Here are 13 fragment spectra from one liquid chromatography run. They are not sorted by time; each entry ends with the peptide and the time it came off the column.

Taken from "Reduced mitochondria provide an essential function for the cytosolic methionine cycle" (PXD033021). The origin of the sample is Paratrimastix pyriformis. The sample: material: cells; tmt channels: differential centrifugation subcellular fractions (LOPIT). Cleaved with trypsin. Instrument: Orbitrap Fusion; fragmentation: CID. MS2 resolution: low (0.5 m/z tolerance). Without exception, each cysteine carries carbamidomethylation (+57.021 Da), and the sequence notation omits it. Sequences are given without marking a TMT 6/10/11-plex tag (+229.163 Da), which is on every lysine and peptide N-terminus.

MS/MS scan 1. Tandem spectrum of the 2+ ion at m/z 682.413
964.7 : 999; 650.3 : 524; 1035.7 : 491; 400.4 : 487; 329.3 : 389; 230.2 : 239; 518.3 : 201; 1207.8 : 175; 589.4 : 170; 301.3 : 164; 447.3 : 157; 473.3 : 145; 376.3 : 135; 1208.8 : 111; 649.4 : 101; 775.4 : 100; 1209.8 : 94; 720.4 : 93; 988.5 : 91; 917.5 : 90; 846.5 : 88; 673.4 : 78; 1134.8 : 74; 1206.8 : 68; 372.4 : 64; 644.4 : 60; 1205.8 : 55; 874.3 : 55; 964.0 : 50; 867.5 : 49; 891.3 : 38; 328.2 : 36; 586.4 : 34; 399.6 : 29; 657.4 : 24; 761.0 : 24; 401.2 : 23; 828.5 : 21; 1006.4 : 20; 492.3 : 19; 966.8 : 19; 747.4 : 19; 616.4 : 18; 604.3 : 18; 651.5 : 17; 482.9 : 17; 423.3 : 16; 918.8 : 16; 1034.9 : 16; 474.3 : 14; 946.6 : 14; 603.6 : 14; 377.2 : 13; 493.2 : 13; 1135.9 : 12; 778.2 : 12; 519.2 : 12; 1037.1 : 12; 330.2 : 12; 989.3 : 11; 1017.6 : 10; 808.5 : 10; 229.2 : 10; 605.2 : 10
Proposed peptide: VAPFMAAAK, probability 99%
Fragment annotation: a1 (301.3) | b1 (329.3) | a2 (372.4) | y1 (376.3) | y1+i (377.2) | b2 (400.4) | b2+i (401.2) | y2 (447.3) | y3 (518.3) | y3+i (519.2) | y4 (589.4) | b4 (644.4) | precursor-18^2 (673.4) | y5 (720.4) | b5 (775.4) | b6-18 (828.5) | b6 (846.5) | y6 (867.5) | b7 (917.5) | y7 (964.7) | b8 (988.5) | b8+i (989.3) | y8 (1035.7)
Retention time: 100.7 min

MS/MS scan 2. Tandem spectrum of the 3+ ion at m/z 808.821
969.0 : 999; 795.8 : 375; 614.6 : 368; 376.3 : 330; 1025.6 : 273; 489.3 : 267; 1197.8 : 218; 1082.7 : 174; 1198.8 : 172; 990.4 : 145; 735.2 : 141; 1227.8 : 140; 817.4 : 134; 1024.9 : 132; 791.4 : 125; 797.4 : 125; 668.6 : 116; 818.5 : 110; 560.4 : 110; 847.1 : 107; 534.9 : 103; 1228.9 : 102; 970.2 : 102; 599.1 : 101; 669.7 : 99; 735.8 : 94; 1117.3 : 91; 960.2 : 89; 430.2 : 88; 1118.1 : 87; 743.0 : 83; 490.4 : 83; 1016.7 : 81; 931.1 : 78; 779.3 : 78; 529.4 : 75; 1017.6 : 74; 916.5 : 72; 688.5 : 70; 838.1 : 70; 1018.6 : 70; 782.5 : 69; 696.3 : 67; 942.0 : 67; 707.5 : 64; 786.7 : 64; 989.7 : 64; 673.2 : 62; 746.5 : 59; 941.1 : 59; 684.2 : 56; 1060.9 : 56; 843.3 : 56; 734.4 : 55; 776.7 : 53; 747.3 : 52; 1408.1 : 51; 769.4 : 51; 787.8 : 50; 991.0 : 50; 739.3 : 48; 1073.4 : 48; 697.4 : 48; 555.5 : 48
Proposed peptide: LLVLTGANGEPLTVEQALK, probability 99%
Fragment annotation: y1 (376.3) | y2 (489.3) | y2+i (490.4) | b9^2 (534.9) | b3 (555.5) | y3 (560.4) | y9^2 (614.6) | b4 (668.6) | y4 (688.5) | y11^2 (707.5) | b5 (769.4) | b14-18^2 (795.8) | y5 (817.4) | y6 (916.5) | b17^2 (969.0) | b18^2 (1024.9) | b10 (1197.8) | b10+i (1198.8) | y9 (1227.8) | y9+i (1228.9)
Retention time: 146.9 min

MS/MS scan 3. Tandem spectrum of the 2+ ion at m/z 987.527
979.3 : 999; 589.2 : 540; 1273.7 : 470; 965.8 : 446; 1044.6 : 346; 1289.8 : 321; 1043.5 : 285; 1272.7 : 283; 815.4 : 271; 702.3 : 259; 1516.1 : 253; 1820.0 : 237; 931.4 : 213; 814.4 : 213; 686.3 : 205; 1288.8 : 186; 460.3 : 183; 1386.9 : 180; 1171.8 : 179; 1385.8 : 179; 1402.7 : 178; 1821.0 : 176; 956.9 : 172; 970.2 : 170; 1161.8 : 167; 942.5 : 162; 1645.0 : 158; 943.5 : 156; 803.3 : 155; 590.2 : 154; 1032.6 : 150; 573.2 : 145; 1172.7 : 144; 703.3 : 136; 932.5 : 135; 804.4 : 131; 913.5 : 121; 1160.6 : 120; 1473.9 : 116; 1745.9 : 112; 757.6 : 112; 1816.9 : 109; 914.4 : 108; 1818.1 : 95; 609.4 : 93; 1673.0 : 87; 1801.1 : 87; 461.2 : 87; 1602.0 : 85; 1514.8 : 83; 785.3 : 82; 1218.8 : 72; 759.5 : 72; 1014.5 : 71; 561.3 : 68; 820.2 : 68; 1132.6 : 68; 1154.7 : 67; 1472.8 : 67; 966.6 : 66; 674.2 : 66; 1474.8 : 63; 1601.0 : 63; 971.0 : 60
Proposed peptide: TEELTQTQGALAQAQR, probability 99%
Fragment annotation: b2 (460.3) | a3 (561.3) | y5 (573.2) | b3 (589.2) | b3+i (590.2) | a4 (674.2) | y6 (686.3) | b4 (702.3) | b4+i (703.3) | b5-18 (785.3) | b5 (803.3) | y8 (814.4) | b6-18 (913.5) | b6 (931.4) | b6+i (932.5) | y9 (942.5) | b7-18 (1014.5) | b7 (1032.6) | y10 (1043.5) | a8 (1132.6) | y11-17 (1154.7) | b8 (1160.6) | y11 (1171.8) | y11+i (1172.7) | y12 (1272.7) | b10 (1288.8) | y13 (1385.8) | y13+i (1386.9) | b12 (1472.8) | y14 (1514.8) | b13 (1601.0)
Retention time: 79.4 min

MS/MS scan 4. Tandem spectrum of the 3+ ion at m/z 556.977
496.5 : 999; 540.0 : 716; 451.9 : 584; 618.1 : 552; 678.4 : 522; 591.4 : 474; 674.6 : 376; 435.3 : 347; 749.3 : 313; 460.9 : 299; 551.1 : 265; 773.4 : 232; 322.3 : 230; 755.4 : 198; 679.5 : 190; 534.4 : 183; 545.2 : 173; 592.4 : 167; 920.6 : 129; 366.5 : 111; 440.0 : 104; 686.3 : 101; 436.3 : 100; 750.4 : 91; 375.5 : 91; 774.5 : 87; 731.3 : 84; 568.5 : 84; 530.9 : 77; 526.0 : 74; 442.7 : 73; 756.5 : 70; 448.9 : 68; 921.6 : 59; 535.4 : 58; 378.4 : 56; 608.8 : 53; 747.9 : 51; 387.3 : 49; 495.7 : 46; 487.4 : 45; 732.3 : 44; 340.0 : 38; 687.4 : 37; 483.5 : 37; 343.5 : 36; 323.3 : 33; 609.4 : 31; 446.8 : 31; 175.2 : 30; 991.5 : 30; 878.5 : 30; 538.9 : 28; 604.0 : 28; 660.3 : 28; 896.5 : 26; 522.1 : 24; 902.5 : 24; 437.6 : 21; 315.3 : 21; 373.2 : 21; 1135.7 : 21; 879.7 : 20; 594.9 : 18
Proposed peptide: LVDESFASGVIFR, probability 99%
Fragment annotation: y1 (175.2) | a1 (315.3) | y2 (322.3) | y7^2 (375.5) | y3 (435.3) | y3+i (436.3) | y8-18^2 (440.0) | y8^2 (448.9) | b6-18^2 (451.9) | b6^2 (460.9) | b7-18^2 (487.4) | b7^2 (496.5) | b8-18^2 (530.9) | y4 (534.4) | y4+i (535.4) | b8^2 (540.0) | precursor-18^3 (551.1) | b9^2 (568.5) | y5 (591.4) | y5+i (592.4) | b10-18^2 (608.8) | b10^2 (618.1) | b11^2 (674.6) | y6 (678.4) | y6+i (679.5) | b4 (686.3) | b4+i (687.4) | b12^2 (747.9) | y7 (749.3) | y7+i (750.4) | b5-18 (755.4) | b5-18+i (756.5) | b5 (773.4) | b5+i (774.5) | y8-18 (878.5) | y8 (896.5) | b6-18 (902.5) | b6 (920.6) | b6+i (921.6) | b7 (991.5) | b9 (1135.7)
Retention time: 134.4 min

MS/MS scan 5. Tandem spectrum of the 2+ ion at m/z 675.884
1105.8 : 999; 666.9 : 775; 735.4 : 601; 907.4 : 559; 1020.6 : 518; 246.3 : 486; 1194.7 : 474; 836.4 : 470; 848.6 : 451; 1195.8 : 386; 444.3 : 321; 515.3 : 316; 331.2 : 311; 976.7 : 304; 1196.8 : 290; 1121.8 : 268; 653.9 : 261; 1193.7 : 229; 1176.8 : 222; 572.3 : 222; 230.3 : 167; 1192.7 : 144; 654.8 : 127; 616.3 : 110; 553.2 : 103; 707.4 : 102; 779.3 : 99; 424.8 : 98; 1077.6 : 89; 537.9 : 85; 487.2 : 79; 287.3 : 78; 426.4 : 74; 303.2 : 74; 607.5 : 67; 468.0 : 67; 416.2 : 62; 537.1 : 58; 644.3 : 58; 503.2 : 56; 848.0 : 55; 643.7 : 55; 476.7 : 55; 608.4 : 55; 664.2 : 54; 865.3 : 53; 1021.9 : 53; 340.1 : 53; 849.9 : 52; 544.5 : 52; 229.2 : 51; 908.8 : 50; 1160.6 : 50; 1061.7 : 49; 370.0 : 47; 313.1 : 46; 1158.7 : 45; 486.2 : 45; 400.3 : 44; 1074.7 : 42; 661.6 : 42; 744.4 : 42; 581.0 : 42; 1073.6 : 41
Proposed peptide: TLAGYLQEAR, probability 99%
Fragment annotation: y2-17 (229.2) | y2 (246.3) | a1 (303.2) | b1 (331.2) | a2 (416.2) | b2-18 (426.4) | b2 (444.3) | y4-17 (486.2) | a3 (487.2) | y4 (503.2) | b3 (515.3) | a4 (544.5) | b4 (572.3) | y5 (616.3) | precursor-18^2 (666.9) | a5 (707.4) | b5 (735.4) | y6 (779.3) | y7 (836.4) | b6 (848.6) | y8 (907.4) | b7 (976.7) | y9 (1020.6) | a8 (1077.6) | b8 (1105.8) | b9-18 (1158.7) | b9 (1176.8)
Retention time: 92.0 min

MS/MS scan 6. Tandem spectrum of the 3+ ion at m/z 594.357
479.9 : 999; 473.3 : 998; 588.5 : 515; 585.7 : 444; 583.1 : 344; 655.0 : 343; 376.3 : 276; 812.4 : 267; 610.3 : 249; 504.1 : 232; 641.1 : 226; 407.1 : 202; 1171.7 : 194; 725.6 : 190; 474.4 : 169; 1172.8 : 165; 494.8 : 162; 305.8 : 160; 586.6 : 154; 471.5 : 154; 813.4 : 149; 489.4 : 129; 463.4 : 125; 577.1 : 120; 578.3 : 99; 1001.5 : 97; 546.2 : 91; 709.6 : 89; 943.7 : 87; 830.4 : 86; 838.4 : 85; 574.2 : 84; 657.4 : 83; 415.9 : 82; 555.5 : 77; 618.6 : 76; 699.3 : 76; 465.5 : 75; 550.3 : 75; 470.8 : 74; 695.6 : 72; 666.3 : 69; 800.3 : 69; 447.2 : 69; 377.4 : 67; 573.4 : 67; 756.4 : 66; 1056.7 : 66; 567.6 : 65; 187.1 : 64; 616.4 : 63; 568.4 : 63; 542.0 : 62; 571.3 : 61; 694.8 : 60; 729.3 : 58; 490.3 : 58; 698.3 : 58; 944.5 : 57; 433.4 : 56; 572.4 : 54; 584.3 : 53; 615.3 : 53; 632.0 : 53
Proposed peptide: DASLLTLIDHPK, probability 99%
Fragment annotation: y3^2 (305.8) | y1 (376.3) | y1+i (377.4) | b6-18^2 (407.1) | b6^2 (415.9) | b7-18^2 (463.4) | y2 (473.3) | y2+i (474.4) | y11^3 (479.9) | y8^2 (583.1) | precursor-18^3 (588.5) | y3 (610.3) | b4 (616.4) | b10^2 (655.0) | y4 (725.6) | b6 (830.4) | y5 (838.4) | b7 (943.7) | b7+i (944.5) | b8 (1056.7) | b9 (1171.7) | b9+i (1172.8)
Retention time: 116.8 min

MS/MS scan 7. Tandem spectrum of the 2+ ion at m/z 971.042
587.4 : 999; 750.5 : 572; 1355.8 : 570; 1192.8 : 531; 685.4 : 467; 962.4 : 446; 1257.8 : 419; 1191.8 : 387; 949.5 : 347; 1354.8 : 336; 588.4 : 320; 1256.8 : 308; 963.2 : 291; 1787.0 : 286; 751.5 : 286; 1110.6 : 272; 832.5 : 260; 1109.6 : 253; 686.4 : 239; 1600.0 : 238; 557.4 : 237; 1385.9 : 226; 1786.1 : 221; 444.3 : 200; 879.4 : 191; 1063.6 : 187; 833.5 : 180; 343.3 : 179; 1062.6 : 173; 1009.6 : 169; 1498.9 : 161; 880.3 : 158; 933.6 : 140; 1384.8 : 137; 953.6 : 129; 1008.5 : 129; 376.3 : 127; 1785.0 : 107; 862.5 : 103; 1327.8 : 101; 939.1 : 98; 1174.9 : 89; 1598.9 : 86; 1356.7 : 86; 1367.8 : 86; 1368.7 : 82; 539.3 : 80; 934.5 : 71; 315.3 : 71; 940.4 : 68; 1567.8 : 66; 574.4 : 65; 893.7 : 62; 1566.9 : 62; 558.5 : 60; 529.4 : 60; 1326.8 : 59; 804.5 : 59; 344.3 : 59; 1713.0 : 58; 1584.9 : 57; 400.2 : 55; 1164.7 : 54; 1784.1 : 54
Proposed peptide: LTLQFTEEYPNK, probability 99%
Fragment annotation: a1 (315.3) | b1 (343.3) | y1 (376.3) | b2 (444.3) | a3 (529.4) | b3-18 (539.3) | b3 (557.4) | b3+i (558.5) | y3 (587.4) | y3+i (588.4) | b4 (685.4) | b4+i (686.4) | y4 (750.5) | y4+i (751.5) | a5 (804.5) | b5 (832.5) | b5+i (833.5) | y5-17 (862.5) | y5 (879.4) | b6 (933.6) | b6+i (934.5) | precursor-18^2 (962.4) | y6 (1008.5) | b7 (1062.6) | y7 (1109.6) | b8 (1191.8) | y8 (1256.8) | a9 (1326.8) | b9 (1354.8) | y9 (1384.8) | y11 (1598.9)
Retention time: 117.6 min

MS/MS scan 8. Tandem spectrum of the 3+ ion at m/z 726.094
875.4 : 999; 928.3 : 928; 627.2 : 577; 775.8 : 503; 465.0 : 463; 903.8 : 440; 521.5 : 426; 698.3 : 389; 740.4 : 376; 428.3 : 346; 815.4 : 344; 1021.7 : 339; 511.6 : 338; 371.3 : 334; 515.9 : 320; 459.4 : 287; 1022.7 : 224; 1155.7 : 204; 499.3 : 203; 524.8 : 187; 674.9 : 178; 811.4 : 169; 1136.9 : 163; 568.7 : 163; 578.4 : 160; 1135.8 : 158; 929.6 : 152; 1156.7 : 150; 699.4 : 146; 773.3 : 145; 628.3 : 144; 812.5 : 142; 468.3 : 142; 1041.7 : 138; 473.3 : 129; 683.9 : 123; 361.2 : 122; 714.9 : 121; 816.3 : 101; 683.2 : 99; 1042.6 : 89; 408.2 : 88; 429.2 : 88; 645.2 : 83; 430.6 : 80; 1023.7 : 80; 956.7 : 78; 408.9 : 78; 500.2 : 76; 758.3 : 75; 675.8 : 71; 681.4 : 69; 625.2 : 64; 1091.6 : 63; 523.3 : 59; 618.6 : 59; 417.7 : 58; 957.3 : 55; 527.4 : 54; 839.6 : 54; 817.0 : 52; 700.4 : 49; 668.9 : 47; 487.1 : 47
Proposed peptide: GTAADLGLLNPLLAQAGPVR, probability 99%
Fragment annotation: y3 (371.3) | y4 (428.3) | y4+i (429.2) | b3 (459.4) | y5 (499.3) | y5+i (500.2) | y10^2 (511.6) | y11^2 (568.7) | b10^2 (578.4) | y12^2 (625.2) | y6 or b11^2 (627.2) | b5 (645.2) | y7 (698.3) | y7+i (699.4) | b13^2 or b6-18 (740.4) | b6 (758.3) | b14^2 (775.8) | y8 (811.4) | b7 (815.4) | b7+i (816.3) | b15^2 (839.6) | b16^2 (875.4) | b17^2 (903.8) | b8 (928.3) | y10 (1021.7) | y10+i (1022.7) | b9 (1041.7) | b9+i (1042.6) | y11 (1135.8) | b10 (1155.7) | b10+i (1156.7)
Retention time: 147.5 min

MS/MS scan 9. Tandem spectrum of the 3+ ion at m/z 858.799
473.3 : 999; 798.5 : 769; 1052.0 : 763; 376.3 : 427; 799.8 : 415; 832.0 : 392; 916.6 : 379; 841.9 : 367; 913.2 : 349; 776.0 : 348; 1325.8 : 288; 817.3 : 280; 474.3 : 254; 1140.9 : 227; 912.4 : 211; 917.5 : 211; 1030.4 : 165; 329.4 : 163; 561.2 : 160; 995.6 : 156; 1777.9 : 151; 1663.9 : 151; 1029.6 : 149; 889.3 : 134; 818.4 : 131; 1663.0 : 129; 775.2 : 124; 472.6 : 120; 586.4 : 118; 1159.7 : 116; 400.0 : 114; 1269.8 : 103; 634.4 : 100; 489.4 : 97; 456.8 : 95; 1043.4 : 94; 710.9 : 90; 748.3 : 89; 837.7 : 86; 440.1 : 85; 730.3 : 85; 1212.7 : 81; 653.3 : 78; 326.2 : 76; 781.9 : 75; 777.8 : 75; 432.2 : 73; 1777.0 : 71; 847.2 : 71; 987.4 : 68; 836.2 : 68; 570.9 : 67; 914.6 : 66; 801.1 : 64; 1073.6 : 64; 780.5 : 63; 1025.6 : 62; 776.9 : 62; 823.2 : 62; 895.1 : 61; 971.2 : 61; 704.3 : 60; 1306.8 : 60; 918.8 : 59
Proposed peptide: VPYDIVLEM(ox)DEINPDLPK, probability 99%
Fragment annotation: b1 (329.4) | y1 (376.3) | y5^2 (400.0) | y6^2 (456.8) | y2 (473.3) | y2+i (474.3) | y3 (586.4) | b9^2 (653.3) | b4 (704.3) | b10^2 (710.9) | y5-18 (780.5) | y5 (798.5) | b12^2 (832.0) | b13^2 (889.3) | b6 (916.6) | b6+i (917.5) | y7 (1025.6) | b7 (1029.6) | b16^2 (1052.0) | b13 (1777.0)
Retention time: 160.1 min

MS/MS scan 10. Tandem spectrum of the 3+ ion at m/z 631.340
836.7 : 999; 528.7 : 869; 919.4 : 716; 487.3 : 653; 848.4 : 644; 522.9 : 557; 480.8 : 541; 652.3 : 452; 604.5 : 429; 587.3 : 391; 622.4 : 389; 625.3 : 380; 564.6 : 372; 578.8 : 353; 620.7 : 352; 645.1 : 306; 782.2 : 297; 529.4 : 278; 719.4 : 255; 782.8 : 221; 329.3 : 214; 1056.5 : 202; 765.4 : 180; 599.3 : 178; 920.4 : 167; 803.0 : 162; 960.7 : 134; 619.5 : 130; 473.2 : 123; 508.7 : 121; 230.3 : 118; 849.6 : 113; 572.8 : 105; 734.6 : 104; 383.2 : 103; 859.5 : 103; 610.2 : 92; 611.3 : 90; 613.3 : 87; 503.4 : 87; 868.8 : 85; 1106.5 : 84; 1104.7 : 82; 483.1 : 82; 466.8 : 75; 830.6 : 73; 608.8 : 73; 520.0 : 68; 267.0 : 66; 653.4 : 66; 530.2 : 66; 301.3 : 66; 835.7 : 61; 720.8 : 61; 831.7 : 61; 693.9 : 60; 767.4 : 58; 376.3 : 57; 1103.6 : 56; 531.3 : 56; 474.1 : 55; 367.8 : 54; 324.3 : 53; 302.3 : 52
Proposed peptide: VPPEIAHAEDTSGAIR, probability 99%
Fragment annotation: a1 (301.3) | b1 (329.3) | b7^2 (487.3) | y5 (503.4) | y10-18^2 (520.0) | b8^2 (522.9) | y10^2 (528.7) | y11^2 (564.6) | b9^2 (587.3) | y6 (604.5) | y12^2 (620.7) | precursor-18^3 (625.3) | b10^2 (645.1) | b4 (652.3) | b4+i (653.4) | y7 (719.4) | b5 (765.4) | b13^2 (767.4) | y15^2 (782.2) | b14^2 (803.0) | b6 (836.7) | y8 (848.4) | y8+i (849.6) | b15^2 (859.5) | y9 (919.4) | y9+i (920.4) | y10 (1056.5)
Retention time: 80.5 min

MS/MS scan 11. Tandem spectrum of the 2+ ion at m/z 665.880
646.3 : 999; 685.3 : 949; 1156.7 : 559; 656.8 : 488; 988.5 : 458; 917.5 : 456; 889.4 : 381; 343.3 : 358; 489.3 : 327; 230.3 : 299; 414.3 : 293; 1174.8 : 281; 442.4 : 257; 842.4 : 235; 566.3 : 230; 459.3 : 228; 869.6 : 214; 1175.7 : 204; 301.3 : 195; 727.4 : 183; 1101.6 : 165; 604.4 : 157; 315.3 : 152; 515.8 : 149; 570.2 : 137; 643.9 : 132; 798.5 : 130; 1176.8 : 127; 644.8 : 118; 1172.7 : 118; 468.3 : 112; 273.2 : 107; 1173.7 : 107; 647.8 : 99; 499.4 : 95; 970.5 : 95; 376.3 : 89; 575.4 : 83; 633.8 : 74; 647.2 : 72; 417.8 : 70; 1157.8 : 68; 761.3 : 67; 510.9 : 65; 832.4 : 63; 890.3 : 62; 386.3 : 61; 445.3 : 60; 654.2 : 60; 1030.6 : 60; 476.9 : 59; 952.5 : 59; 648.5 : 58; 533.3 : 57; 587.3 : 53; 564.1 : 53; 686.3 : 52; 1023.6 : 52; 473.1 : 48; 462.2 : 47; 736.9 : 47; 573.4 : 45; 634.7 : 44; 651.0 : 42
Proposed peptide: LVGADLATADR, probability 99%
Fragment annotation: y2-17 (273.2) | a1 (315.3) | b1 (343.3) | a2 (414.3) | b2 (442.4) | y4 (462.2) | b3 (499.4) | y5 (533.3) | b4 (570.2) | y6 (646.3) | y6+i (647.2) | precursor-18^2 (656.8) | b5 (685.3) | b5+i (686.3) | y7 (761.3) | b6 (798.5) | y8 (832.4) | b7 (869.6) | y9 (889.4) | y9+i (890.3) | b8-18 (952.5) | b8 (970.5) | y10 (988.5) | b9-18 (1023.6) | b10 (1156.7) | b10+i (1157.8)
Retention time: 88.4 min

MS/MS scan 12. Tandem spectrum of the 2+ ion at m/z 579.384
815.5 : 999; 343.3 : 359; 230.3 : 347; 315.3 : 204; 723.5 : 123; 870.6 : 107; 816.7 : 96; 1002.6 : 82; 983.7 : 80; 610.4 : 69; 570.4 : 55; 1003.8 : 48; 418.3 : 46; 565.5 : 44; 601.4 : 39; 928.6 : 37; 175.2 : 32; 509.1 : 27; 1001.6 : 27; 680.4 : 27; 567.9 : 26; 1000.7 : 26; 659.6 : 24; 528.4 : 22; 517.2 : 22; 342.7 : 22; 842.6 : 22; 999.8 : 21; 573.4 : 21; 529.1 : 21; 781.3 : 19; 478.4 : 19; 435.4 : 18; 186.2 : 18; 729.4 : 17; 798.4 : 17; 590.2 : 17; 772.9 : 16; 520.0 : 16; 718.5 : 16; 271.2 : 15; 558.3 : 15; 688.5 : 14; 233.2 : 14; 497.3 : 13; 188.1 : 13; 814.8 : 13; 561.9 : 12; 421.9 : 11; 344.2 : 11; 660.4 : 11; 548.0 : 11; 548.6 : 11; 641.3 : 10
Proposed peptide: IPGILFLR, probability 99%
Fragment annotation: y1 (175.2) | a1 (315.3) | b1 (343.3) | y3-17 (418.3) | y3 (435.4) | precursor-18^2 (570.4) | b4 (610.4) | b5 (723.5) | y7 (815.5) | a6 (842.6) | b6 (870.6) | b7 (983.7)
Retention time: 138.7 min

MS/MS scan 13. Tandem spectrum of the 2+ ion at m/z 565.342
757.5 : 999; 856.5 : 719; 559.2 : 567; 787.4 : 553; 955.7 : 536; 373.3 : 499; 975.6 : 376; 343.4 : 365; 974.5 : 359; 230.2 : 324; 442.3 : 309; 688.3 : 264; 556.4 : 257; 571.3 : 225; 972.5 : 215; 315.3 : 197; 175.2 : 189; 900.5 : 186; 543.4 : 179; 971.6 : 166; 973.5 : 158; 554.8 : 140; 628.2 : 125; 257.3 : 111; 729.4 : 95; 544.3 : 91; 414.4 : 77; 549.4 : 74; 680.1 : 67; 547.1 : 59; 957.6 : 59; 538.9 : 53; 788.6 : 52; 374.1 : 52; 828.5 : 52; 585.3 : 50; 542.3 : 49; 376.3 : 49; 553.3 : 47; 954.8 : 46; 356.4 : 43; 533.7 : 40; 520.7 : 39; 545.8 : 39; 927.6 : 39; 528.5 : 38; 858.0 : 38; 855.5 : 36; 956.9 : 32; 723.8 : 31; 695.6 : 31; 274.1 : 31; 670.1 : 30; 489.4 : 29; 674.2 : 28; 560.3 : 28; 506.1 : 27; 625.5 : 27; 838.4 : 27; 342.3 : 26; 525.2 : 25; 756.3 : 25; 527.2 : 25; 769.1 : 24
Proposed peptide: LVEGEVVR, probability 99%
Fragment annotation: y1 (175.2) | y2-17 (257.3) | y2 (274.1) | a1 (315.3) | b1 (343.4) | y3 (373.3) | y3+i (374.1) | a2 (414.4) | b2 (442.3) | y5-17 (542.3) | a3 (543.4) | b3-18 (553.3) | precursor-18^2 (556.4) | y5 (559.2) | y5+i (560.3) | b3 (571.3) | y6 (688.3) | b5 (757.5) | y7 (787.4) | y7+i (788.6) | a6 (828.5) | b6 (856.5) | a7 (927.6) | b7 (955.7)
Retention time: 72.8 min